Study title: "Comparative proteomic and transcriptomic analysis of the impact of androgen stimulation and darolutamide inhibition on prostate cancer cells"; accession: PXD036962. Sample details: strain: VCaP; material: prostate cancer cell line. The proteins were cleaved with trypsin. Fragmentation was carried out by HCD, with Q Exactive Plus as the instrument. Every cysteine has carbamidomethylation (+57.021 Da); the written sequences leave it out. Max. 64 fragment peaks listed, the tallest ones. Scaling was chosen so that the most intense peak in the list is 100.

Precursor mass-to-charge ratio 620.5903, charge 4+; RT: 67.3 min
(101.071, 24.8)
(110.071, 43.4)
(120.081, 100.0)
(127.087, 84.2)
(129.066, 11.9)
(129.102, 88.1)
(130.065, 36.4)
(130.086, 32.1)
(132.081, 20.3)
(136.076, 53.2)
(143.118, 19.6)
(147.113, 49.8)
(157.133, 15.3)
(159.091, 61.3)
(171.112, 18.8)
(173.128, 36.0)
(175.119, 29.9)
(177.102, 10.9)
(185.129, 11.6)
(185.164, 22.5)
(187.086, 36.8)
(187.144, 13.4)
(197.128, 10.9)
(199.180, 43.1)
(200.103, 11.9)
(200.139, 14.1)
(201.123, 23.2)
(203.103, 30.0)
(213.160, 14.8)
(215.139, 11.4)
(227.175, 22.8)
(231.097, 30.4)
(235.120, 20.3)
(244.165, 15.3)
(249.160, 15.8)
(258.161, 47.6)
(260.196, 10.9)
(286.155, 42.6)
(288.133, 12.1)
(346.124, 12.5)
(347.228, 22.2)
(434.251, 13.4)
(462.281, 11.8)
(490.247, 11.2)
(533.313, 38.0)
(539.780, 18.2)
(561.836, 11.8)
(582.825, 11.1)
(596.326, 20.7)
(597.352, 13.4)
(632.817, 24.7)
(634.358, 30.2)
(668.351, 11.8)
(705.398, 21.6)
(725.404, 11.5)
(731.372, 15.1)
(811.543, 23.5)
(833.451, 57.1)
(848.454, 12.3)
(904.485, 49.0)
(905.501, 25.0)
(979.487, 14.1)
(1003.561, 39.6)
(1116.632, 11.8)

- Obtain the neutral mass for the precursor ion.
  It comes to 2478.332 Da, via (m/z − 1.00728) × 4.

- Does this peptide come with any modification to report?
  The answer is no.

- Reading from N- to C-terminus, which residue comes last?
  K, that is, lysine.

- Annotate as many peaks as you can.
  - y(1) +K, 147.113
- y(2) +I, 260.196
- y(3) +S, 347.228
- y(4) +W, 533.313
- y(5) +T, 634.358
- y(6) +A, 705.398
- y(8) +GA, 833.451
- y(9) +A, 904.485
- y(10) +V, 1003.561
- y(11) +I, 1116.632
- y(14)^2 +PHV, 725.404
- b(2) +VW, 286.155
- b(11)^2, 632.817
- y(1)-H2O, 129.102
- y(1)-NH3, 130.086
- a(2), 258.161
- internal AGA, 200.103
- internal TED, 346.124
- internal AKPH, 434.251
- internal KPHV, 462.281
- H immonium, 110.071
- W immonium, 159.091

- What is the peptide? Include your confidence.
  VWTEDSIAKPHVIVAGAATWSIK
Posterior probability: 99%